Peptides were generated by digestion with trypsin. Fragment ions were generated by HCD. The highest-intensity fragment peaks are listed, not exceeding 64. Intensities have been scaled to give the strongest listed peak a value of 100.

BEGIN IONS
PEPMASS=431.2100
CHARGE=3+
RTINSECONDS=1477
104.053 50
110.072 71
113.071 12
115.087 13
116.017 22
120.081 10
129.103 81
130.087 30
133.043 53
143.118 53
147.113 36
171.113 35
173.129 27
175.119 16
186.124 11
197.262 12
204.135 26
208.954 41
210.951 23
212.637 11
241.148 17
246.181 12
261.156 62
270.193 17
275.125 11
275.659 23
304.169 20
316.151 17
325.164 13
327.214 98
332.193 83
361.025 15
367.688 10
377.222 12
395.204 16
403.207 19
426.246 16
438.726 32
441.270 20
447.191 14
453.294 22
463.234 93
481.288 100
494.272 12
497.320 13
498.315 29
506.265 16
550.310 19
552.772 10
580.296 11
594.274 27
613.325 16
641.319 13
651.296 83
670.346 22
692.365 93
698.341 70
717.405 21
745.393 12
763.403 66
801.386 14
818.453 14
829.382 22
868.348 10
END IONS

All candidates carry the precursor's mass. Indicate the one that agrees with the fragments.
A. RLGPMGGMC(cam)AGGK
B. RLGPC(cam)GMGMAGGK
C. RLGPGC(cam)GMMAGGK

Candidate C.

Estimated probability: 99%
Peak labels: 104.053 [Imm-M], 129.103 [y_1-18], 130.087 [y_1-17], 133.043 [Imm-C(cam)], 143.118 [int LG-28], 147.113 [y_1], 171.113 [int LG], 186.124 [y_2-18], 204.135 [y_2], 212.637 [b_4^2+], 241.148 [b_5^2+], 261.156 [y_3], 270.193 [b_2], 327.214 [b_3], 332.193 [y_4], 453.294 [a_5], 463.234 [y_5], 481.288 [b_5], 594.274 [y_6], 613.325 [a_6], 641.319 [b_6], 651.296 [y_7], 670.346 [a_7], 698.341 [b_7], 801.386 [a_8], 829.382 [b_8], 868.348 [y_9]